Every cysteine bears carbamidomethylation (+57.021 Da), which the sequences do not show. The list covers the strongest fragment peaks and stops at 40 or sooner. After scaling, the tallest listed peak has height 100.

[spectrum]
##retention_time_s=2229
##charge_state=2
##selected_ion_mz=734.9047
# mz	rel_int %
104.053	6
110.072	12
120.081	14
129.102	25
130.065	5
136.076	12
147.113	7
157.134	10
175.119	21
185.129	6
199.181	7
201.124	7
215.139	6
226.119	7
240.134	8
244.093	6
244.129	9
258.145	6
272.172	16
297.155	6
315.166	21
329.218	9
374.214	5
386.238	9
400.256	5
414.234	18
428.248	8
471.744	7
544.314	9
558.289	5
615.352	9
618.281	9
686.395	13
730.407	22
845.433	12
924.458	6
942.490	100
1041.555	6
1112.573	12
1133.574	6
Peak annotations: y1 +R (175.119); y6 (730.407); y7 +N(deam) (845.433); y8 +P (942.490); y8^2+ (471.744); y9 +V (1041.555); y10 +A (1112.573); b2 +IS (201.124); b3 +G (258.145); b5 +VA (428.248); b3-H2O (240.134); a5 (400.256); internal AI-CO (157.134); internal AI (185.129); internal SGV-H2O (226.119); internal SGV (244.129); internal SGVA (315.166)
Top candidate: ISGVAVPN(deam)AIEEIR - firm, 99%
Precursor mass error: +1.0 ppm
Intensity explained: 55%
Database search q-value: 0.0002
Protein's organism: Anaerostipes caccae
Order not shown by the fragments: I1-S2, A9-I13

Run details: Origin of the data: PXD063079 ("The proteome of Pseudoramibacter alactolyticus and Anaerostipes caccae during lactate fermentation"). The study's record names Anaerostipes caccae and Pseudoramibacter alactolyticus. Sample details: material: cells; time: mid-exponential phase. The proteins had been digested by trypsin. The measurements used Q Exactive as the mass spectrometer and HCD for fragmentation.